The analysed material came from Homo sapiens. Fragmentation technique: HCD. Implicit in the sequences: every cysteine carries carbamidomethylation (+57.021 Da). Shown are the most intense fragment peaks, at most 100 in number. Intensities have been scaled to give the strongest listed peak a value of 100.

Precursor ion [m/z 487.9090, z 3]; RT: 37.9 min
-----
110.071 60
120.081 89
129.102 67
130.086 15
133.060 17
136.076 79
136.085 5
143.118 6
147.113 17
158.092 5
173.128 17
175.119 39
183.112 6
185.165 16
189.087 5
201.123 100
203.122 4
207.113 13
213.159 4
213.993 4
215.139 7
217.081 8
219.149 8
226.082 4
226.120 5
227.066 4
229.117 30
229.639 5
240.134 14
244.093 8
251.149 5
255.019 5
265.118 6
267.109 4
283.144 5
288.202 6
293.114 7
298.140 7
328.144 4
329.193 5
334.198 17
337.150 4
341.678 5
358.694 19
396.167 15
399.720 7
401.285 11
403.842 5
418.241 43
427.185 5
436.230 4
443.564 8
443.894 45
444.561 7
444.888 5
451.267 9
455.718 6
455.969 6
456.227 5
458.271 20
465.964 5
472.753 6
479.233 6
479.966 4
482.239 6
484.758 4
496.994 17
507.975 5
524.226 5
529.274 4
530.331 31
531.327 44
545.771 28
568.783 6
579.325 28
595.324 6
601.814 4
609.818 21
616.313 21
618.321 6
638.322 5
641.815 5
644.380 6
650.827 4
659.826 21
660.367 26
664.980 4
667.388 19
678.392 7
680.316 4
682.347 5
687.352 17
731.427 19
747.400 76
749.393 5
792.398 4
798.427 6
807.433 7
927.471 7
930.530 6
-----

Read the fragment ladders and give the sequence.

Precursor m/z = 487.9090, charge = 3+, neutral mass = 1460.705 Da.

y series, C-terminal residue first, counted from water plus a proton (19.018):
y1 175.119: +156.101 = R
y2 288.202: +113.083 = L/I
y3 401.285: +113.083 = L/I
y4 530.331: +129.046 = E
y5 667.388: +137.057 = H
y6 798.427: +131.039 = M
y7 927.471: +129.044 = E
Going from the last y ion to the whole peptide (MH+): 534.24 = an unassigned stretch

Together the steps give [gap 534.24]EMHELLR, with each open stretch written as its mass. L is written for L/I.

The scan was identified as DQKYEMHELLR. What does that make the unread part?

Gap 534.24 -> DQKY (534.244)
Whole peptide: calculated 1460.708 Da, measured 1460.705.

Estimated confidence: confident
Fragment matches:
  110.071 H immonium
  136.076 Y immonium
  158.092 y1-17
  175.119 y1
  226.082 b2-18
  227.066 b2-17
  244.093 b2
  288.202 y2
  334.198 y5^2
  399.720 y6^2
  401.285 y3
  482.239 p-17^3
  530.331 y4
  545.771 y8^2
  609.818 y9^2
  667.388 y5
  798.427 y6
  927.471 y7